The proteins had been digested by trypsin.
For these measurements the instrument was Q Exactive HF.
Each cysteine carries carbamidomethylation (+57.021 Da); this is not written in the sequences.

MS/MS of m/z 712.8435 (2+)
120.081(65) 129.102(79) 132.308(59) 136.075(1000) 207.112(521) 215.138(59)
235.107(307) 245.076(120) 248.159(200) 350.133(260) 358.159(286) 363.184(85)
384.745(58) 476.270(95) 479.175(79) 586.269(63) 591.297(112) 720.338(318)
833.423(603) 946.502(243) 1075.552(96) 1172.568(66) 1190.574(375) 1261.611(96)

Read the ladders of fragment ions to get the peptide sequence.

Taking the precursor at m/z 712.8435 with its charge of 2+, we get a neutral mass of 1423.672 Da.

In the y series, reading runs from the C-terminus and begins at water plus a proton (19.018):
y2 248.159: +229.141 = a gap consistent with K + T
y3 363.184: +115.025 = D
y4 476.270: +113.086 = L/I
y5 591.297: +115.027 = D
y6 720.338: +129.041 = E
y7 833.423: +113.085 = L/I
y8 946.502: +113.079 = L/I
y9 1075.552: +129.050 = E
y10 1190.574: +115.022 = D
y11 1261.611: +71.037 = A
How far from the last y ion to MH+? 163.07 = Y

Here is the b series, read from the N-terminus and starting from a proton (1.007):
b2 235.107: +234.100 = a gap consistent with A + Y, or F + S, or H + P
b3 350.133: +115.026 = D
b4 479.175: +129.042 = E

From these steps alone: YADELLEDLD[gap 229.141]. I and L are not distinguished.

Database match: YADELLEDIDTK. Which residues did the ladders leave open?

TK weighs 229.143, for the gap of 229.141.
Total: 1423.672 Da calculated, 1423.672 Da from the precursor.

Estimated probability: 99%
Interpreted peaks:
- immonium Y, 136.075
- y(7), 833.423
- a(2), 207.112
- y(10), 1190.574
- y(6), 720.338
- b(2), 235.107
- int(DEL), 358.159
- b(3), 350.133
- y(8), 946.502
- y(2), 248.159
- int(DE), 245.076
- y(5), 591.297
- y(9), 1075.552
- y(11), 1261.611
- y(4), 476.270
- y(3), 363.184
- b(4), 479.175
- y(1)-H2O, 129.102
- y(10)-H2O, 1172.568